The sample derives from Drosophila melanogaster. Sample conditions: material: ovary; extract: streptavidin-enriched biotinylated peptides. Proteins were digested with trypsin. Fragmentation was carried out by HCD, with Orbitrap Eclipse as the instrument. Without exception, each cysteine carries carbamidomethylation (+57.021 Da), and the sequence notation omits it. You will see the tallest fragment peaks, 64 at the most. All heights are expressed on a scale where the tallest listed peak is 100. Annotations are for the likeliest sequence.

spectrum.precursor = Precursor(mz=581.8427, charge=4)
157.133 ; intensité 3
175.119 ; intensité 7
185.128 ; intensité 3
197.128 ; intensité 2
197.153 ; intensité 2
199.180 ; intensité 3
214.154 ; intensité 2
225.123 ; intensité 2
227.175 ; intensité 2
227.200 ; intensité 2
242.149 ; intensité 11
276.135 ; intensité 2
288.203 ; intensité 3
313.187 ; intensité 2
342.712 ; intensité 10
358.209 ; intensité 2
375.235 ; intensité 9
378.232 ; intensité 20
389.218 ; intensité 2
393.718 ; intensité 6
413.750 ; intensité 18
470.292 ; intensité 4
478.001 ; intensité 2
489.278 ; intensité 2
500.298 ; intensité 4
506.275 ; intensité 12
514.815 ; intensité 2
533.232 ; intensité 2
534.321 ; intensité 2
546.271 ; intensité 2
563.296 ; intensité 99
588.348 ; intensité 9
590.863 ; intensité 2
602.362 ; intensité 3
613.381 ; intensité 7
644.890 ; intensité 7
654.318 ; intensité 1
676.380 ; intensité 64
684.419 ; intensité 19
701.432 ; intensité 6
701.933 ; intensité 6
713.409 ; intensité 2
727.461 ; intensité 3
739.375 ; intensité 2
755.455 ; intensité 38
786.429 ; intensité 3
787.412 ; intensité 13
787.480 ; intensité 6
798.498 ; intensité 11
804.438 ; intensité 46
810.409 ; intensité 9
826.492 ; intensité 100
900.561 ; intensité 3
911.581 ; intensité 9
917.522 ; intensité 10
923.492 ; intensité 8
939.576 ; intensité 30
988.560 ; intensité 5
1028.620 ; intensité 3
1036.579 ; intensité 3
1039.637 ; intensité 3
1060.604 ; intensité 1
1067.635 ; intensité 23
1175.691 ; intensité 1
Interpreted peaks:
ion	m/z
y1 +R	175.119
y4 +LNS	489.278
y5 +I	602.362
y7 +GK	787.480
y8 +L	900.561
y9 +Q	1028.620
y9++	514.815
y10 +F	1175.691
y10++	588.348
y11++ +I	644.890
y12++ +I	701.432
b8	739.375
b9 +A	810.409
b10 +I	923.492
b11 +I	1036.579
y12++ isotope	701.933
Proposed peptide: GVNGPKADAIIIFQLGKILNSR - good, 90%
PTMs: none; Calculated monoisotopic mass: 2323.3376 Da; Precursor error: +1.8 ppm; Matched intensity: 11%; Backbone bonds with an ion: 11 of 21; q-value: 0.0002; Observed mass: 2323.342 Da; Order not shown by the fragments: G1-D8, G16-K17, L19-S21
Probable co-eluting peptide: RPFVIAAALQLGMSLR, 3+, precursor 581.68. Ions: y2 288.203, y3 375.235, b4 500.298, y4 506.275, y5 563.296, b5 613.381, y6 676.380, b6 684.419, b7 755.455, y7 804.438, b8 826.492, y8 917.522, b9 939.576, y9 988.560, b10 1067.635